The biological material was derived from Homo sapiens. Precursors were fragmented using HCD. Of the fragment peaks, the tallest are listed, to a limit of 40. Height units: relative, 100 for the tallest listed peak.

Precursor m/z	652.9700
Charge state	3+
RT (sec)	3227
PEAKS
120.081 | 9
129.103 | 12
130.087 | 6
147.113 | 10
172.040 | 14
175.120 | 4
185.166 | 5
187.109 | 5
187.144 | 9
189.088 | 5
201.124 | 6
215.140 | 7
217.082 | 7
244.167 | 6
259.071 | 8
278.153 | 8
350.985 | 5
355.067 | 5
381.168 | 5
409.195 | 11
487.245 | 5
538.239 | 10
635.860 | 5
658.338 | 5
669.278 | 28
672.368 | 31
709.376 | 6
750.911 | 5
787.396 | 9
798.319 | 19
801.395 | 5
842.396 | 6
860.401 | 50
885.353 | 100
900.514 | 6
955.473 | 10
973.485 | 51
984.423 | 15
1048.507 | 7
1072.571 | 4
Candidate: ATEKDLSDLVSEMEMMK
Chance of being right: 0.99
Mods: none; Molecular formula: C80H137N19O31S3; Intensity explained: 71%; Source protein: Fibroblast growth factor receptor 2 (FGFR2, P21802); Observed mass: 1955.888 Da; Residues the ladder does not order: A1-L6, S7-D8
Assigned peaks: y1-H2O (129.103); y1-NH3 (130.087); y1 (147.113); VS internal (187.109); SE-CO internal (189.088); LS internal (201.124); SE internal (217.082); y2 (278.153); y3 (409.195); b9^2 (487.245); y4 (538.239); b6 (658.338); y5 (669.278); y6 (798.319); b8-H2O (842.396); b8 (860.401); y7 (885.353); b9-H2O (955.473); b9 (973.485); y8 (984.423)